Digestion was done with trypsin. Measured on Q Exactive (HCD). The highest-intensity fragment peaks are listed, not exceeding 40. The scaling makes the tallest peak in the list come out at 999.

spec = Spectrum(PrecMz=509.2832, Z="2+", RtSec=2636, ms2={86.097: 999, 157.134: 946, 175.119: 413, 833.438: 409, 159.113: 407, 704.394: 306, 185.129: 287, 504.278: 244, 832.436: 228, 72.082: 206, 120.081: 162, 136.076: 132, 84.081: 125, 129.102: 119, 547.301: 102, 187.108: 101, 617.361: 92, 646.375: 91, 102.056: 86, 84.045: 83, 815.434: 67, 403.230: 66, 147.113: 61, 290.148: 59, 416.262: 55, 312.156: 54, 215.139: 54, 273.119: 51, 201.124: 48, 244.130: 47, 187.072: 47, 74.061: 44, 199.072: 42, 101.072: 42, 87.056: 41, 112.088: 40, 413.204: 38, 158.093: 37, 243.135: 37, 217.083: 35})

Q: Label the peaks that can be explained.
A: 175.12 [y_1], 290.15 [y_2], 403.23 [y_3], 504.28 [y_4], 617.36 [y_5], 704.39 [y_6], 833.44 [y_7], 185.13 [b_2], 158.09 [y_1-NH3], 273.12 [y_2-NH3], 244.13 [y_4-NH3^2+], 815.43 [y_7-H2O], 157.13 [a_2], 199.07 [int(ES-H2O)], 201.12 [int(SI)], 215.14 [int(IT)], 217.08 [int(ES)], 243.14 [int(IE)], 74.06 [Imm-T], 84.05 [Imm-E-H2O], 86.10 [Imm-L/I], 102.06 [Imm-E], 112.09 [Imm-R-NH3]

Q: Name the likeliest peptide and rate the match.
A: AIESITLDR
Reliability: 0.99